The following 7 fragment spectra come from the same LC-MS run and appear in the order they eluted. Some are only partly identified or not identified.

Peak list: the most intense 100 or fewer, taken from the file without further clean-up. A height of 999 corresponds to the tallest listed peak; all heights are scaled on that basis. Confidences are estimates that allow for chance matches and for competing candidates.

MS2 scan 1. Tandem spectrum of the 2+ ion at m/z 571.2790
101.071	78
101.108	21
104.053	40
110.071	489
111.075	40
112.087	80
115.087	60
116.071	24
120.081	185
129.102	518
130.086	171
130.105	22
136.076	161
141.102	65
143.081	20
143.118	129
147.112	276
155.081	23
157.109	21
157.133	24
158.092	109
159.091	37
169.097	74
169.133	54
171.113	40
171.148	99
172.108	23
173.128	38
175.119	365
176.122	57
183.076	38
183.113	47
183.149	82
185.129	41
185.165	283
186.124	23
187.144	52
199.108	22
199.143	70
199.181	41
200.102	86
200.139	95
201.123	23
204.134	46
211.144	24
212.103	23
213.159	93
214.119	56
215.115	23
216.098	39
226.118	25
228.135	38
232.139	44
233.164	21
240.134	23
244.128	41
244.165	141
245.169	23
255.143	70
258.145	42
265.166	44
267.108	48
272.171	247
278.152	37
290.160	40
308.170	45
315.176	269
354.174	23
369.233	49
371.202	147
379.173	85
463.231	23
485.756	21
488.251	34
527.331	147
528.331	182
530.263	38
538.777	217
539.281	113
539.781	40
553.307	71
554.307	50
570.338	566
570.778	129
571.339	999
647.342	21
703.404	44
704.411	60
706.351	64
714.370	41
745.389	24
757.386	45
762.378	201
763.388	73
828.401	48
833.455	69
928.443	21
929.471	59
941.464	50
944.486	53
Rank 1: RVDLYDM(+15.99)GR isolated at M+1 (high, 99%)
Peak annotations: y1 175.119, y2 232.139, y3 379.173, b3 371.202, b5 647.342, b6 762.378, y1-H2O 157.109, y1-NH3 158.092, y2-NH3 215.115, y6-CH4SO 706.351, b3-NH3 354.174, b5-H2O²⁺ 315.176, parent-CH4SO²⁺ 538.777, parent²⁺ 570.778, imm(M) 104.053, imm(R-NH3) 112.087, imm(Y) 136.076, y1+i 176.122, parent-CH4SO²⁺+i 539.281, parent-CH4SO²⁺+2i 539.781, b6+i 763.388

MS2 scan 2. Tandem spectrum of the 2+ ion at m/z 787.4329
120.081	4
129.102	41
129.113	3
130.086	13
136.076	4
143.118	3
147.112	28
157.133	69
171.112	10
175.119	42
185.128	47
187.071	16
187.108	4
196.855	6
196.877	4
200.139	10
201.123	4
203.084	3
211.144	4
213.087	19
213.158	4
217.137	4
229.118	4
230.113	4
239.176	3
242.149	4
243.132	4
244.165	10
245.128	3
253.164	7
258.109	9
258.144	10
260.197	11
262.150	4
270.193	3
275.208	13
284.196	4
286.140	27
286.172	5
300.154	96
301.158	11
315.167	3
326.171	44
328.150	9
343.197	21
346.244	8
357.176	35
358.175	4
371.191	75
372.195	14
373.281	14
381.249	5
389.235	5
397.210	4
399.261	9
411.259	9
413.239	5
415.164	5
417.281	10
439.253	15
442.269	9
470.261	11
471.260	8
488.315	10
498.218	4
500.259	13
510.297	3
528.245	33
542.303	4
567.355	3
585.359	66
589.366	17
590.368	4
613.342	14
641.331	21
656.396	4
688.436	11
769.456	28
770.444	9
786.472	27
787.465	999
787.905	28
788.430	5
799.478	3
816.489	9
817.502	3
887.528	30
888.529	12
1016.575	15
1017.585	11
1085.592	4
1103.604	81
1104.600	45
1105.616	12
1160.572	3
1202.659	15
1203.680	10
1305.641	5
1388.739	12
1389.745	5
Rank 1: AIDAVSEAQVTAAAKK isolated at M+1 (high, 99%)
Peak annotations: y1 147.112, y2 275.208, y3 346.244, y4 417.281, y5 488.315, y6 589.366, y7 688.436, y8 816.489, y9 887.528, y10 1016.575, y11 1103.604, y12 1202.659, y14 1388.739, b2 185.128, b3 300.154, b4 371.191, b5 470.261, y1-H2O 129.102, y1-NH3 130.086, y11-H2O 1085.592, a2 157.133, a4 343.197, a5 442.269, internal AV-CO 143.118, internal AV 171.112, internal DA 187.071, internal VS 187.108, internal AK 200.139, internal VT 201.123, internal ID 229.118, internal AVS 258.144, internal DAV 286.140, internal TAAA 315.167, b3+i 301.158, b4+i 372.195, y6+i 590.368, y9+i 888.529, y10+i 1017.585, y11+i 1104.600, y14+i 1389.745

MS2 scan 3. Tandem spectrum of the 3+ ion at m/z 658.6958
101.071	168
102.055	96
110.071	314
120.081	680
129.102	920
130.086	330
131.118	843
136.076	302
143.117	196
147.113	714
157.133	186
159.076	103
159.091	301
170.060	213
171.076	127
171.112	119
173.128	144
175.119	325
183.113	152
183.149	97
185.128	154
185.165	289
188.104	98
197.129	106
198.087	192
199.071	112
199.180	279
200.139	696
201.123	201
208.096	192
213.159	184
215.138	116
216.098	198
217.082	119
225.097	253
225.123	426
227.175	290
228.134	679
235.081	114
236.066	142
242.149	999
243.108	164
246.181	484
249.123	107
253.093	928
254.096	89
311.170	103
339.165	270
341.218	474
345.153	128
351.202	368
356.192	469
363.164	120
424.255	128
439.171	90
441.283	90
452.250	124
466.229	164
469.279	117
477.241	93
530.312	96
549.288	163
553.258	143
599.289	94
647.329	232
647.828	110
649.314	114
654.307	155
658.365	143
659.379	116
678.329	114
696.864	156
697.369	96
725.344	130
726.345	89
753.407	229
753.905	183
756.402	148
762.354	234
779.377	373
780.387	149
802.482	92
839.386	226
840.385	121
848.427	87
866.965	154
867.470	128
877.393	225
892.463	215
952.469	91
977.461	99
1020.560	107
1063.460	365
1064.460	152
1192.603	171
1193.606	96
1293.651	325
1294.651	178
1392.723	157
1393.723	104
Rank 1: LQNILVTGDK(+14.02)VSETSEVK (low, 45%); LQNILVTGD(+14.02)KVSETSEVK (very low, 15%); LQNILVTGDKVSE(+14.02)TSEVK (very low, 5%); other (very low, 35%)
The peaks do not settle the modification site.
Peak annotations for the leading candidate: y1 147.113, y2 246.181, y7 779.377, y9 1020.560, y11 1192.603, y12 1293.651, y12²⁺ 647.329, y13 1392.723, y13²⁺ 696.864, y14²⁺ 753.407, y16²⁺ 866.965, b2 242.149, b3 356.192, b4 469.279, y1-H2O 129.102, y1-NH3 130.086, y7-NH3 762.354, b2-NH3 225.123, b3-NH3 339.165, b4-NH3 452.250, a4 441.283, internal NIL 341.218, imm(Q) 101.071, imm(E) 102.055, y12²⁺+i 647.828, y13²⁺+i 697.369, y14²⁺+i 753.905, y7+i 780.387, y16²⁺+i 867.470, y11+i 1193.606, y12+i 1294.651, y13+i 1393.723

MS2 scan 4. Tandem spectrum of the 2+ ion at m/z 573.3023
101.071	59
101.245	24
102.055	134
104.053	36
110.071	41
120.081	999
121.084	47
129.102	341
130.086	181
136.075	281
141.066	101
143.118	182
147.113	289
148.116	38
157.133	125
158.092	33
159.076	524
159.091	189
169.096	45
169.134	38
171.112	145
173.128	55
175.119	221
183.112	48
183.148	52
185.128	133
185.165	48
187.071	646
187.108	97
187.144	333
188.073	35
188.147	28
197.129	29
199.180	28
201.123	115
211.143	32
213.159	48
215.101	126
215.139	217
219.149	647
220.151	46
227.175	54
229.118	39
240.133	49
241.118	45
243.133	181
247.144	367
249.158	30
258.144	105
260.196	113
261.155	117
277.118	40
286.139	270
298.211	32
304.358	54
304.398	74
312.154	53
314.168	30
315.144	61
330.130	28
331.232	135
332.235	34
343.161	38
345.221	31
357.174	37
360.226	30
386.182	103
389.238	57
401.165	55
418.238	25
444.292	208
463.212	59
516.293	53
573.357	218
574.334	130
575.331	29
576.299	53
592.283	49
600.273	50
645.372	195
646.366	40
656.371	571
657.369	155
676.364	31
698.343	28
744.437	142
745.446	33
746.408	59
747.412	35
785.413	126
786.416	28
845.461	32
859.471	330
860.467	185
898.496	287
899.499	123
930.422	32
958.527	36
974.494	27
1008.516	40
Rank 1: DAVDVAGWALK isolated at M+1 (high, 99%)
Peak annotations: y1 147.113, y2 260.196, y3 331.232, y6 645.372, y7 744.437, y8 859.471, y9 958.527, b2 187.071, b3 286.139, b4 401.165, y1-H2O 129.102, y1-NH3 130.086, a2 159.076, a3 258.144, internal VDV 314.168, internal AGW 315.144, internal DVAG 343.161, internal AGWA 386.182, imm(W) 159.091, y1+i 148.116, b2+i 188.073, y3+i 332.235, y7+i 745.446, y8+i 860.467

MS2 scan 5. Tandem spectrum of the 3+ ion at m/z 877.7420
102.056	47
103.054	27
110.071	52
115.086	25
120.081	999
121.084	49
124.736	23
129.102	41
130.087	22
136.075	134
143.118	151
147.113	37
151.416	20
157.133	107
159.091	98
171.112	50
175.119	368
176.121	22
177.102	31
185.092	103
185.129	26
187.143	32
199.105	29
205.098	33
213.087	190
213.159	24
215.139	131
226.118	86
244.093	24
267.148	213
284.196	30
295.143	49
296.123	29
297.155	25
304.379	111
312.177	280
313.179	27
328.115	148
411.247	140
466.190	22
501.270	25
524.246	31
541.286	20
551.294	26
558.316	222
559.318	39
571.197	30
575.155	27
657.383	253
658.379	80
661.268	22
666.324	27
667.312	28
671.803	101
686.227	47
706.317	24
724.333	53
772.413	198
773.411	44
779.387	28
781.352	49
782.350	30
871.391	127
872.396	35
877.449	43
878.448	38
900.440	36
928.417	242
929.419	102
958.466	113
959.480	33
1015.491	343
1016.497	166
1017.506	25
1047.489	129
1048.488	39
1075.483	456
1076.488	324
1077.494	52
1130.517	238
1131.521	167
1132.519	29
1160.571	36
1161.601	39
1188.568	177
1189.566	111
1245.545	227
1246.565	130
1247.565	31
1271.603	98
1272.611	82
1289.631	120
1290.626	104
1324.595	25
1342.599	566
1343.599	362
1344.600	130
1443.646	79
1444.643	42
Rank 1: unknown

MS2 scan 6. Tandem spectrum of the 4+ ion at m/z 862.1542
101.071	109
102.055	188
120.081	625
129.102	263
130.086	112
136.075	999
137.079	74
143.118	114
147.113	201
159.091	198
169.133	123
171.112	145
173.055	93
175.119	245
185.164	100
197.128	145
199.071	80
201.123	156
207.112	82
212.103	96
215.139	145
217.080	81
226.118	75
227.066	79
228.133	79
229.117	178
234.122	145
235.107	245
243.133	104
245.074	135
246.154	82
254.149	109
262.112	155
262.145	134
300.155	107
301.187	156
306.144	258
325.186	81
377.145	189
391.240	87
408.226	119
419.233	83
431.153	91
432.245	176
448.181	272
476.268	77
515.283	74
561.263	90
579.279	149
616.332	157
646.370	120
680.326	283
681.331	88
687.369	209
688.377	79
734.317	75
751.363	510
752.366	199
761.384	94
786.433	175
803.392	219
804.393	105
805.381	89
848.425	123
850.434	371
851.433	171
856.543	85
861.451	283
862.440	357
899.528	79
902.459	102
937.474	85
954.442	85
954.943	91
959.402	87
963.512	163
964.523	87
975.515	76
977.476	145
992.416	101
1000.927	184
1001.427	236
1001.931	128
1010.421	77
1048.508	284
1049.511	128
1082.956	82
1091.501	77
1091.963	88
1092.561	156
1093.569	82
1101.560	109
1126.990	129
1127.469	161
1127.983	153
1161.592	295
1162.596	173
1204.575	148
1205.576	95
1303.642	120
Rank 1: EDFGGPESAWHGHADPNLTYAVELVATM(+15.99)GLDK isolated at M+2 (fairly high, 90%)
Peak annotations: y1 147.113, y4 432.245, y5 579.279, y6 680.326, y7 751.363, y8 850.434, y9 963.512, y10 1092.561, b2 245.074, b18²⁺ 959.402, b21²⁺ 1126.990, y1-H2O 129.102, y1-NH3 130.086, y5-CH4SO 515.283, y5-H2O 561.263, y6-CH4SO 616.332, y7-CH4SO 687.369, y8-CH4SO 786.433, b2-H2O 227.066, b4-H2O 431.153, b19-H2O²⁺ 1000.927, b20-NH3²⁺ 1082.956, a1 102.055, a2 217.080, internal GGP 212.103, internal AVE 300.155, internal PNL 325.186, internal DFGG 377.145, imm(F) 120.081, imm(Y) 136.075, imm(W) 159.091, imm(Y)+i 137.079, y6+i 681.331, y7-CH4SO+i 688.377, y7+i 752.366, y8+i 851.433, y9+i 964.523, b19-H2O²⁺+i 1001.427, b19-H2O²⁺+2i 1001.931, y10+i 1093.569

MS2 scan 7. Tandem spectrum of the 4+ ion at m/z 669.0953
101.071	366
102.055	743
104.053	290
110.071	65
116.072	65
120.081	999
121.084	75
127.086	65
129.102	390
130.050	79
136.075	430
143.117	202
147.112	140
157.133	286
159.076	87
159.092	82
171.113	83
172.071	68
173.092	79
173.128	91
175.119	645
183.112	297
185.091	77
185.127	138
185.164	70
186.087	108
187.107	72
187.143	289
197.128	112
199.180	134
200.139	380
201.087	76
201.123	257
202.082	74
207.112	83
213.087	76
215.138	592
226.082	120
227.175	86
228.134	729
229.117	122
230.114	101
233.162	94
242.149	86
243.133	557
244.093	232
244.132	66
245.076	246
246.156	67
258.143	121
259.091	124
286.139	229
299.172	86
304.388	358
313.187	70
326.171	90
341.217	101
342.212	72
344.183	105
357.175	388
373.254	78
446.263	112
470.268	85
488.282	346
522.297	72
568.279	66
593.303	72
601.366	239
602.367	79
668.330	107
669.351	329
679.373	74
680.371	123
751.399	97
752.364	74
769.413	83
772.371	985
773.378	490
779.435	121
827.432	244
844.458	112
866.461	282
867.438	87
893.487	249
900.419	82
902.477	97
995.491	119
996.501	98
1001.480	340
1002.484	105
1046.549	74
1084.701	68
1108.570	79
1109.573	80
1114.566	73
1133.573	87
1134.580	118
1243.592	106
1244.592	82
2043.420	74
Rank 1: QVLFLN(+0.98)QLEETLELTQPSEFHR isolated at M+1 (medium, 65%); QVLFLNQ(+0.98)LEETLELTQPSEFHR isolated at M+1 (very low, 25%)
Peak annotations for the leading candidate: y1 175.119, y6 772.371, y7 900.419, y8 1001.480, y9 1114.566, y10 1243.592, b2 228.134, b3 341.217, b4 488.282, b5 601.366, b7 844.458, y4-NH3²⁺ 286.139, b4-H2O 470.268, b7-NH3 827.432, a1 101.071, a2 200.139, internal ETL-H2O 326.171, internal ETL 344.183, internal LN(+0.98)Q 357.175, imm(E) 102.055, imm(H) 110.071, imm(F) 120.081, imm(F)+i 121.084, b5+i 602.367, y6+i 773.378, y8+i 1002.484, y10+i 1244.592

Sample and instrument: The origin of the sample is Prorocentrum donghaiense. Recorded for this sample: material: cells (field phytoplankton); setting: coastal sea, dinoflagellate bloom area; extract: tryptic peptides, high-pH reversed-phase fraction. Digestion of the proteins employed trypsin. Instrument: Q Exactive HF; fragmentation: HCD.